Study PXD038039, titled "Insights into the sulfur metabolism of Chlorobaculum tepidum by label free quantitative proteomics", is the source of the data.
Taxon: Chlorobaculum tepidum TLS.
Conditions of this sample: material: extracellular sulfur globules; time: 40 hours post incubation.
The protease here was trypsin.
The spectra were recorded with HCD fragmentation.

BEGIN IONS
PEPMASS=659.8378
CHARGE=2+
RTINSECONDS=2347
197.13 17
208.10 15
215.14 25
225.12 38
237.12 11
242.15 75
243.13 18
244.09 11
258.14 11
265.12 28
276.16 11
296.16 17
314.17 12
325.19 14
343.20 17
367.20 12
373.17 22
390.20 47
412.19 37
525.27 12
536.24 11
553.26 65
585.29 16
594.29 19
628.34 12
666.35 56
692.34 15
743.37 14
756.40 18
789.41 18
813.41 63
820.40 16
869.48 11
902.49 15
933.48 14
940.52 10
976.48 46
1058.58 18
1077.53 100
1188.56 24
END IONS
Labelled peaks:
225.12,b2-NH3
237.12,int. TY-CO
242.15,b2
244.09,int. NE
258.14,y2-H2O
265.12,int. TY
276.16,y2
325.19,b3-H2O
343.20,b3
373.17,y3-NH3
390.20,y3
412.19,int. TYF
525.27,int. TYFL
536.24,y4-NH3
553.26,y4
594.29,y9-H2O++
666.35,y5
813.41,y6
976.48,y7
1077.53,y8
1188.56,y9-NH3
Match: IQTYFLYNEK
How sure: 0.99
Modifications: none; Molecular formula: C63H91N13O18; Calculated mass: 1317.6605 Da; Mass error: +0.4 ppm; Bonds covered: 7 of 9; Organism: Chlorobaculum tepidum